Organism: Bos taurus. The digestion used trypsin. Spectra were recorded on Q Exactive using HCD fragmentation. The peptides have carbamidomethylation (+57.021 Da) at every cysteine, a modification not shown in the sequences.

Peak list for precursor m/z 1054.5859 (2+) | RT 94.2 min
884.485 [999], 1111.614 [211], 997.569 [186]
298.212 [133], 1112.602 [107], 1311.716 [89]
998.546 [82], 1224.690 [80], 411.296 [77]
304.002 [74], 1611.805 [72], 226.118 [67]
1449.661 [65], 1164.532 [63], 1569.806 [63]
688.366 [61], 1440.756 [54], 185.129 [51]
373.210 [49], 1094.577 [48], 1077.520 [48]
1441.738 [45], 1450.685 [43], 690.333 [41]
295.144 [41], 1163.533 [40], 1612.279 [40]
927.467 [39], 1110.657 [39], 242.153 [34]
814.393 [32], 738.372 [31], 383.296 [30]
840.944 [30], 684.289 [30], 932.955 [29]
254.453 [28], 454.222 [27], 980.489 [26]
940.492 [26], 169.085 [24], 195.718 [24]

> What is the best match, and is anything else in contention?
AILLQEESNLIPVDQLGQK
Conf.: high
Alternatives: n/a

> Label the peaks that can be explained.
185.129: b2 | 298.212: b3 | 411.296: b4 | 688.366: y6 | 884.485: b8 | 980.489: b9-H2O | 997.569: y9 | 1094.577: b10-NH3 | 1110.657: y10 | 1111.614: b10 | 1224.690: b11 | 1311.716: y12 | 1440.756: y13 | 1569.806: y14